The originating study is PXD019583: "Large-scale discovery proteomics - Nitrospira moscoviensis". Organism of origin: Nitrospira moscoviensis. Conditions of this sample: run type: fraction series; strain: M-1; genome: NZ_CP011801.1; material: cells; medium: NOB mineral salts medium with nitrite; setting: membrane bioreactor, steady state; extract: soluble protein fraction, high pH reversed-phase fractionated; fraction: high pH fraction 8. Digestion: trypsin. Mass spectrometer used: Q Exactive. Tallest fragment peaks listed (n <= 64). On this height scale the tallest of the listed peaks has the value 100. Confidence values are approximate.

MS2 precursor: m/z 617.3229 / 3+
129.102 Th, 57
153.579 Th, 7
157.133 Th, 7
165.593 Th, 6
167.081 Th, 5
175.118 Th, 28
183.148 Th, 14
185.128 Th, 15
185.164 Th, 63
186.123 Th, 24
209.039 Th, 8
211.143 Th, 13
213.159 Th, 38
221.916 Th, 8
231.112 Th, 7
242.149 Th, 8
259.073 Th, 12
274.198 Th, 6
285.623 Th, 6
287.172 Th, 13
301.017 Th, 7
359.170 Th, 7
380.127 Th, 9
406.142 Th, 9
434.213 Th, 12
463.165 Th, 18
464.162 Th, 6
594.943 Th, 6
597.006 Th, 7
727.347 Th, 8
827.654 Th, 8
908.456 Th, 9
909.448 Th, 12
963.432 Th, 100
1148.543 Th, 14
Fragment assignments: y1 175.118, y3 434.213, y8 963.432, y10 1148.543, y13(2+) 727.347, b2 213.159, a2 185.164, internal IA-28 157.133, internal IA 185.128, internal GK 186.123, internal IAG 242.149, internal TGK 287.172
Candidates, best first:
  LVIAGFTGKPYGPDQMR: 0.90
Molecular formula: C84H132N22O23S; Calculated monoisotopic mass: 1848.9556 Da; Share of listed intensity explained: 57%; Bond coverage: 6 of 16; Source protein: Uncharacterized protein (NITMOv2_1641, A0A088ND26); Residues: 54-70; Precursor neutral mass: 1848.947 Da; Residues whose order the peaks leave open: L1-V2, I3-A4, G5-T7, G8-K9, P10-D14, Q15-M16